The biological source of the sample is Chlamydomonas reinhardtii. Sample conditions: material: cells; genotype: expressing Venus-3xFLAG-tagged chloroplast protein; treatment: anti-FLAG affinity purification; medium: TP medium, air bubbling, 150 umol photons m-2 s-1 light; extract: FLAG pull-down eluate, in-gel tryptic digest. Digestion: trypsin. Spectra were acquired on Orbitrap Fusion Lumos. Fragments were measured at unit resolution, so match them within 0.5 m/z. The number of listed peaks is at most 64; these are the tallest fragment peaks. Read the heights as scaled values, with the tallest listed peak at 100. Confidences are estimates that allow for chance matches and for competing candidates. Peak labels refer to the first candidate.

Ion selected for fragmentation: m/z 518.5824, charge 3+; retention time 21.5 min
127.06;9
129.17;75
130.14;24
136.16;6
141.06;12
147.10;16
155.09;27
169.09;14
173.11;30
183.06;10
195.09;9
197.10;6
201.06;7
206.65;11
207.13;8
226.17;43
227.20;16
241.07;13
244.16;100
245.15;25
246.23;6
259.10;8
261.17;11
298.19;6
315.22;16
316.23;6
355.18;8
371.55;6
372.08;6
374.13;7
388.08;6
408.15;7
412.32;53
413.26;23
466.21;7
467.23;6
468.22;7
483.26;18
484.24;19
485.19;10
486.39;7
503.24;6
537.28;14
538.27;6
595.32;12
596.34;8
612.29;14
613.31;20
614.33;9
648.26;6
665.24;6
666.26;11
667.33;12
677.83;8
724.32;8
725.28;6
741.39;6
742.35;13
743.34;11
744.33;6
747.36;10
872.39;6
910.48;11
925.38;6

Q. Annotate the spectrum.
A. [(147.10, "y1"), (244.16, "y2"), (315.22, "y3"), (412.32, "y4"), (206.65, "y4²⁺"), (483.26, "y5"), (612.29, "y6"), (741.39, "y7"), (677.83, "y12²⁺"), (201.06, "b2"), (129.17, "y1-H2O"), (226.17, "y2-H2O"), (466.21, "y5-NH3"), (595.32, "y6-NH3"), (724.32, "y7-NH3"), (183.06, "b2-H2O"), (408.15, "b4-H2O"), (537.28, "b5-H2O"), (666.26, "b6-H2O"), (667.33, "b6-NH3"), (925.38, "b8-NH3"), (173.11, "a2")]

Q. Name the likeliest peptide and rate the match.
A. EAPKEEEEEAPAPK
Assignment confidence: near certain

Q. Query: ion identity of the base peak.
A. Peak at m/z 244.16, assigned y2: the last 2 residues (PK), charge 1+.

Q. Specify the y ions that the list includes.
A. y1, y2, y3, y4, y5, y6, y7 and y12.

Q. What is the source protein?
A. Uncharacterized protein (CHLRE_02g081250v5, A0A2K3E0L8), residues 554 to 567.

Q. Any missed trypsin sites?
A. 1 found, after K4.